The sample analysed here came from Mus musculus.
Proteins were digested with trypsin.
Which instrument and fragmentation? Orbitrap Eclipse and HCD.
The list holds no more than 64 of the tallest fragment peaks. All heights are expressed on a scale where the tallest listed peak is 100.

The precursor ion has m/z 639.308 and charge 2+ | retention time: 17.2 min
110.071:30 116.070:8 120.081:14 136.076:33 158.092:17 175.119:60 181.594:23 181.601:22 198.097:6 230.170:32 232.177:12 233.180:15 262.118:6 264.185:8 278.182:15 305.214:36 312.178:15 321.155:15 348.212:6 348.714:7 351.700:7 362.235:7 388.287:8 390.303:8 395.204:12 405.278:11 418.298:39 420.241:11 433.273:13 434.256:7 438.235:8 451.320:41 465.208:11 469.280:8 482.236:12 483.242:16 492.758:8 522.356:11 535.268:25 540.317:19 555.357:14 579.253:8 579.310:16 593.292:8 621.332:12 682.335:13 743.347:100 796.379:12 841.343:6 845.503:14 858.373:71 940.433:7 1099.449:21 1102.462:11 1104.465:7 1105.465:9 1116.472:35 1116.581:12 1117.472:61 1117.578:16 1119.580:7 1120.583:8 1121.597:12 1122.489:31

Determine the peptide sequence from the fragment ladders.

The precursor has m/z 639.308 and charge 2+, which gives a neutral mass of 1276.601 Da.

y series, C-terminal residue first, counted from water plus a proton (19.018):
y1 175.119: +156.101 = R
y3 395.204: +220.085 = tentatively G + Y, order unknown
y4 482.236: +87.032 = S
y6 743.347: +261.111 = tentatively F + N, order unknown
y7 858.373: +115.026 = D
Subtract the last y ion from the whole peptide (MH+): 419.24 = D with the terminal +304.21

b series, reading in from the N-terminus, initial value a proton (1.007):
b1 420.241: +419.234 = D with the terminal +304.21
b2 535.268: +115.027 = D
b3 682.335: +147.067 = F
b4 796.379: +114.044 = N
b6 940.433: +144.054 = tentatively G + S, order unknown
End of the b ladder to MH+ - H2O: 319.17 = tentatively R + Y, order unknown

Given the precursor mass, the b ion at 940.433 and the y ion at 395.204 break bonds that are 57.02 apart: G
Given the precursor mass, the b ion at 940.433 and the y ion at 175.119 break bonds that are 163.06 apart: Y

Matched to (tmtpro)-DDFNSGYR, 1276.601 Da calc.

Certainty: 0.99
Marked peaks: 120.081 = immonium F, 136.076 = immonium Y, 158.092 = y1-NH3, 175.119 = y1, 305.214 = cleaved tag, 321.155 = y2-NH3, 395.204 = y3, 420.241 = b1, 465.208 = y4-NH3, 482.236 = y4, 535.268 = b2, 579.253 = y5-NH3, 682.335 = b3, 743.347 = y6, 796.379 = b4, 841.343 = y7-NH3, 858.373 = y7, 940.433 = b6